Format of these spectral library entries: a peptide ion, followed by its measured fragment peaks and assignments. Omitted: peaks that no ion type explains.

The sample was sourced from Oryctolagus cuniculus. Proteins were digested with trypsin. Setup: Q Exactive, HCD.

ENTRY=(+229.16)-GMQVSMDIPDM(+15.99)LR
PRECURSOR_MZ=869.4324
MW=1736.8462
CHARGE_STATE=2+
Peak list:
978.458|100.0 <b7>,696.404|67.3 <y6-CH4SO>,371.240|50.3 <y3-CH4SO>,837.428|47.6 <prec-CH4SO++>
175.119|47.2 <y1>,230.170|38.9 <cleaved tag>,546.291|35.1 <b3>,617.363|20.9 <a4>
645.358|20.0 <b4>,1091.536|16.9 <b8>,1029.498|16.3 <y9-CH4SO>,583.317|14.2 <y5-CH4SO>
418.233|13.3 <b2>,288.203|12.8 <y2>,104.054|11.0 <Imm-M>
How sure: firm, 99%